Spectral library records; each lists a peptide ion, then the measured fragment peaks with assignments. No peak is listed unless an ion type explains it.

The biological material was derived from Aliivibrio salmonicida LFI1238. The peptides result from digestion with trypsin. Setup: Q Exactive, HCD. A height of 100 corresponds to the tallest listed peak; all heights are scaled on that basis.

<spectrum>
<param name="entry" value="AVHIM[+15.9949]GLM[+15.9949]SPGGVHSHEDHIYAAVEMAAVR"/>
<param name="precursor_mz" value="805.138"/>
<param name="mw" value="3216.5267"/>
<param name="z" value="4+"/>
<mz>223.155 225.098 229.118 235.108 237.134 249.160 251.150 253.093 257.160 274.187 277.154 290.161 306.144 308.171 318.148 345.224 382.135 393.260 416.261 421.255 469.167 504.292 547.302 568.291 625.314 674.398 675.640 710.350 710.399 713.334 738.399 749.362 767.688 775.412 791.365 815.045 846.449 856.418 885.430 886.912 899.934 900.432 908.466 917.486 944.426 954.453 968.461 972.461 1012.956 1080.550 1123.542 1167.055 1167.555 1193.635 1282.630 1330.700 1331.699</mz>
<ab>13 9 3 5 3 6 12 5 3 4 4 18 4 66 5 8 5 7 14 17 3 4 31 11 6 3 25 4 3 9 9 4 6 41 8 3 57 5 6 5 4 6 4 61 17 4 7 9 15 100 10 4 6 13 4 4 5</ab>
<assignment>"HI-CO internal" "HS internal" "VE internal" "YA internal" "VH internal" "IY-CO internal" "HI internal" "DH internal" "y2-NH3" "y2" "IY internal" "b3-H2O" "YAA internal" "b3" "IM[+15.9949]G internal" "y3" "HED internal" "a4" "y4" "b4" "SHED internal" "b5-CH4SO" "y5" "b5" "b6" "b7-CH4SO" "b19(3+)" "b14(2+)" "a7" "b20(3+)" "b7" "y21(3+)" "b21(3+)" "y7" "b22(3+)" "b23(3+)" "y8" "y15(2+)" "b8" "b17(2+)" "y16(2+)" "y16(2+) iso1" "b9-CH4SO" "y9" "b18(2+)" "b9-H2O" "y17(2+)" "b9" "b19(2+)" "y10" "y21(2+)" "y22(2+)" "y22(2+) iso1" "y11" "b13" "y12" "y12 iso1"</assignment>
</spectrum>
Match confidence: 99%

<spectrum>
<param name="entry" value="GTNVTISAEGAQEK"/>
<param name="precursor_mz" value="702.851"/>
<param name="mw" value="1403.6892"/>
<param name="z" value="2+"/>
<mz>101.071 129.066 129.102 130.086 131.082 141.066 147.113 159.076 186.124 187.144 197.129 198.087 200.102 201.123 214.119 215.139 216.098 240.098 245.124 255.108 257.124 258.108 258.144 273.119 276.155 288.118 297.156 315.166 329.145 344.192 354.178 372.187 386.167 386.203 387.187 404.213 445.241 455.225 456.206 473.235 475.250 532.272 568.309 586.323 643.303 661.315 732.351 801.375 819.383 932.467 1015.503 1033.515 1132.582</mz>
<ab>16 5 28 8 10 41 17 22 50 10 4 9 4 7 18 6 9 6 9 61 6 9 11 79 12 4 15 10 5 52 5 26 5 13 16 15 4 12 10 16 12 45 16 5 6 21 29 4 100 47 4 74 7</ab>
<assignment>"immonium Q" "GA internal" "y1-H2O" "y1-NH3" "a2" "b2-H2O" "y1" "b2" "NV-CO internal" "TI-CO internal" "TI-H2O internal" "TN-H2O internal" "AQ internal" "VT internal" "NV internal" "TI internal" "TN internal" "QE-H2O internal" "a3" "b3-H2O" "GAQ internal" "QE internal" "y2-H2O" "b3" "y2" "SAE internal" "TNV-H2O internal" "TNV internal" "AQE internal" "a4" "b4-H2O" "b4" "EGAQ internal" "y3-H2O" "y3-NH3" "y3" "a5" "b5-H2O" "b5-NH3" "b5" "y4" "y5" "b6-H2O" "b6" "y6-H2O" "y6" "y7" "y8-H2O" "y8" "y9" "y10-H2O" "y10" "y11"</assignment>
</spectrum>
Match confidence: 99%

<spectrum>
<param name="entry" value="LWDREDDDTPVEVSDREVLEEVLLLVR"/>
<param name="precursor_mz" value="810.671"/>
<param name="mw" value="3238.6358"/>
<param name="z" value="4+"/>
<mz>257.160 272.175 274.187 298.176 300.171 326.171 387.271 425.240 500.356 573.739 613.260 613.440 712.507 734.448 734.949 815.368 835.478 841.550 885.012 930.394 940.528 949.534 970.593 999.068 1029.456 1045.422 1047.594 1078.988 1083.677 1128.459 1135.531 1146.470 1200.054 1264.566</mz>
<ab>11 10 29 11 10 68 55 10 90 13 10 100 38 17 20 14 38 35 42 23 19 88 26 35 21 67 59 22 13 25 19 74 21 38</ab>
<assignment>"y2-NH3" "a2" "y2" "TPV internal" "b2" "PVE internal" "y3" "PVEV internal" "y4" "b9(2+)" "b10-H2O(2+)" "y5" "y6" "y12(2+)" "y12(2+) iso1" "b6" "y14(2+)" "y7" "y15(2+)" "b7" "y16-H2O(2+)" "y16(2+)" "y8" "y17(2+)" "b17(2+)" "b8" "y18(2+)" "b18(2+)" "y9" "b9-H2O" "b19(2+)" "b9" "b20(2+)" "b21(2+)"</assignment>
</spectrum>
Match confidence: 99%